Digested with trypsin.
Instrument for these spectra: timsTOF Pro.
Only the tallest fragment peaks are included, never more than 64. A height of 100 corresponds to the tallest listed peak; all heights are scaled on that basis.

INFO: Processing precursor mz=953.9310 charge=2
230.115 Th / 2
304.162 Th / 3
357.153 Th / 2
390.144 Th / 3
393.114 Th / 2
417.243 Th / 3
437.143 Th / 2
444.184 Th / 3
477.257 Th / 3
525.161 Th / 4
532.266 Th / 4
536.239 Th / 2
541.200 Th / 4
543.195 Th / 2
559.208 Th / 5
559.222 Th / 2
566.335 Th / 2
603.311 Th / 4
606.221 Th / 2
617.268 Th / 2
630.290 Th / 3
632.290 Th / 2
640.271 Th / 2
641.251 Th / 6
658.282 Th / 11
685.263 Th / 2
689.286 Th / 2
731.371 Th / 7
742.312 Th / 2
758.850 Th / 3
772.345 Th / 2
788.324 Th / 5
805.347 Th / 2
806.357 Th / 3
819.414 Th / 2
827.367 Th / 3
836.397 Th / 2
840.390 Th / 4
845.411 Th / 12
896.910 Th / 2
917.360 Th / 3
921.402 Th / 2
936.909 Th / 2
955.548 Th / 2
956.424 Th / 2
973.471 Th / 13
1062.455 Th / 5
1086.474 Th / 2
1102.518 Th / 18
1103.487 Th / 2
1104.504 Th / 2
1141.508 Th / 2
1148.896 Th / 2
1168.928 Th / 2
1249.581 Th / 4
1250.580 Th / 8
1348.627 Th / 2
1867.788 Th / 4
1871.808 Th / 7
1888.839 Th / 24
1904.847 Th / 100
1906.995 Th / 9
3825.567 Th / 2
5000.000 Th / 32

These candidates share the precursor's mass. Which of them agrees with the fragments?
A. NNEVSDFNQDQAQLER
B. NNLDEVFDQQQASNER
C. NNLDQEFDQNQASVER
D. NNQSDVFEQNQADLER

D. Matched ions (b and y): 3 for A, 2 for B, 2 for C and 16 for D.

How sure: near certain
Assigned peaks: 304.162 (y2), 357.153 (b3), 417.243 (y3), 444.184 (b4), 532.266 (y4), 541.200 (b5-H2O), 559.208 (b5), 603.311 (y5), 640.271 (b6-H2O), 641.251 (b6-NH3), 658.282 (b6), 731.371 (y6), 788.324 (b7-NH3), 805.347 (b7), 845.411 (y7), 896.910 (y15^2), 917.360 (b8-NH3), 973.471 (y8), 1062.455 (b9), 1102.518 (y9), 1249.581 (y10)